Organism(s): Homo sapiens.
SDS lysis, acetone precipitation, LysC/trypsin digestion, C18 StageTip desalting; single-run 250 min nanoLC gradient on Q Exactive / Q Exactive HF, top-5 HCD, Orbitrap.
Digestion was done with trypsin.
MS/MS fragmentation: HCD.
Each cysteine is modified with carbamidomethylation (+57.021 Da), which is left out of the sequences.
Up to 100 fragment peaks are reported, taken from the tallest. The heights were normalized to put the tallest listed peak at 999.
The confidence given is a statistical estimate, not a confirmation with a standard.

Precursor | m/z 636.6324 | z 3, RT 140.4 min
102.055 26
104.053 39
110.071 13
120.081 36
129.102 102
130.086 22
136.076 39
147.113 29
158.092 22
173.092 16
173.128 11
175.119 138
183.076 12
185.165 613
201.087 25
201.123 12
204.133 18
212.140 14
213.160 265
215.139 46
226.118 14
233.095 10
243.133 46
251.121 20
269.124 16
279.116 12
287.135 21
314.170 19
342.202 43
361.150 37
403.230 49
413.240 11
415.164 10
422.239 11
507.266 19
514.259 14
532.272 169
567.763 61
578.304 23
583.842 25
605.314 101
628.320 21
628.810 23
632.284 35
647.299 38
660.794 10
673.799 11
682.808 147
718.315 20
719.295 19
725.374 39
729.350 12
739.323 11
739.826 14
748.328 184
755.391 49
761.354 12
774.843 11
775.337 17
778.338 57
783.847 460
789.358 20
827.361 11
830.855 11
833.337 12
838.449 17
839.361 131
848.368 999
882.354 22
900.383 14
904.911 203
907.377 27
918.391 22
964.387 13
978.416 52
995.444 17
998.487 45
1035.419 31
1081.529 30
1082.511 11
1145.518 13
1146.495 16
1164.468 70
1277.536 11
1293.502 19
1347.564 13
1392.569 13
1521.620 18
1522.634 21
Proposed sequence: VLEAMTERAEMDEVER, 99%
Backbone bonds with an ion: 14 of 15 | From protein: Protein diaphanous homolog 1 (DIAPH1, O60610) | Position in protein: 279-294 | Taxon: Homo sapiens | Residues whose order the peaks leave open: V14-E15
Explained peaks: 102.055 = immonium E, 104.053 = immonium M, 158.092 = y1-NH3, 173.092 = int EA-CO, 175.119 = y1, 183.076 = int EA-H2O, 185.165 = a2, 201.087 = int EA, 213.160 = b2, 215.139 = int LE-CO, 233.095 = int MT, 243.133 = int LE, 287.135 = y2-NH3, 314.170 = int LEA, 342.202 = b3, 403.230 = y3, 413.240 = b4, 514.259 = y4-H2O, 532.272 = y4, 567.763 = y9(2+), 632.284 = y10(2+), 647.299 = y5, 673.799 = y11-H2O(2+), 682.808 = y11(2+), 739.323 = y12-H2O(2+), 739.826 = y12-H2O(2+) 13C, 748.328 = y12(2+), 774.843 = y13-H2O(2+), 775.337 = y13-NH3(2+), 778.338 = y6, 783.847 = y13(2+), 839.361 = y14-H2O(2+), 848.368 = y14(2+), 904.911 = y15(2+), 907.377 = y7, 978.416 = y8